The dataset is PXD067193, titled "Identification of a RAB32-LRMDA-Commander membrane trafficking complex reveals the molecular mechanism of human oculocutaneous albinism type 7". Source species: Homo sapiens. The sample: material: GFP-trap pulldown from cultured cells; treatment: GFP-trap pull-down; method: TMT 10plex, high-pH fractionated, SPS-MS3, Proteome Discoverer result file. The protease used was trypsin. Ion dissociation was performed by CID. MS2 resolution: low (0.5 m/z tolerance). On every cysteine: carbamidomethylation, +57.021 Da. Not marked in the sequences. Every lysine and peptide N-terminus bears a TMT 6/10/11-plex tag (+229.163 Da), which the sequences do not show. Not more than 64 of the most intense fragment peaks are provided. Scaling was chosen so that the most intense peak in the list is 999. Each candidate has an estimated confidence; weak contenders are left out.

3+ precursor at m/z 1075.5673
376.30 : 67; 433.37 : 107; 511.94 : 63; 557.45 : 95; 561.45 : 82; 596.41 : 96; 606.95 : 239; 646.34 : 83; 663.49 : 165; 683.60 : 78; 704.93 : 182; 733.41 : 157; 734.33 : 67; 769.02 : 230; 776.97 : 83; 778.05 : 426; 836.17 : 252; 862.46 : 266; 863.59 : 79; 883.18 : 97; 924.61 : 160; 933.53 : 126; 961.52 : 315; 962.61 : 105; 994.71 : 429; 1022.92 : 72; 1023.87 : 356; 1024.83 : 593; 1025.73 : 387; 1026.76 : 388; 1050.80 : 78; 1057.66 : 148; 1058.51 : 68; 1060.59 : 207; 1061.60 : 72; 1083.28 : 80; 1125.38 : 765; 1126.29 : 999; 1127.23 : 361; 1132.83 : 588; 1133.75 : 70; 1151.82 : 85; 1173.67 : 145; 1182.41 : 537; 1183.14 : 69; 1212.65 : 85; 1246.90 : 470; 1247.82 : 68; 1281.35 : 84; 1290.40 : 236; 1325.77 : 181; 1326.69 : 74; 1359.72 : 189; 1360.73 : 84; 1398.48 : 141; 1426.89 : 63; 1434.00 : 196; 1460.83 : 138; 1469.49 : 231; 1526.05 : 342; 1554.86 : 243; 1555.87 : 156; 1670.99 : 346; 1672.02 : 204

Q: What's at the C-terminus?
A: Arginine, symbol R.

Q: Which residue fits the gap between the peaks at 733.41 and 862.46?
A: Difference 129.05, in line with glutamate (E) (residue mass 129.04).

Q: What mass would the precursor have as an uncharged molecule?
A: The calculation (m/z − 1.00728) × 3 returns 3223.680 Da.

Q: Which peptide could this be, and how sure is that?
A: GHLNSTNCVITQPLTGELVVESSEAAIR - 0.99

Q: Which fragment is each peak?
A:
557.45 → b8^2+
606.95 → b9^2+
646.34 → y6
663.49 → b10^2+
733.41 → y7
734.33 → y7 isotope
778.05 → b12^2+
836.17 → y16^2+
862.46 → y8
863.59 → y8 isotope
883.18 → b14^2+
924.61 → b15-H2O^2+
933.53 → b15^2+
961.52 → y9
962.61 → y9 isotope
1026.76 → b17^2+
1060.59 → y10
1061.60 → y10 isotope
1083.28 → b18^2+
1132.83 → b19^2+
1173.67 → y11
1182.41 → b20^2+
1212.65 → b9
1246.90 → b21^2+
1281.35 → b22-H2O^2+
1290.40 → b22^2+
1325.77 → b10
1326.69 → b10 isotope
1359.72 → y13
1360.73 → y13 isotope
1398.48 → b24^2+
1426.89 → b11
1434.00 → b25^2+
1460.83 → y14
1469.49 → b26^2+
1526.05 → b27^2+
1554.86 → b12
1555.87 → b12 isotope
1670.99 → y16
1672.02 → y16 isotope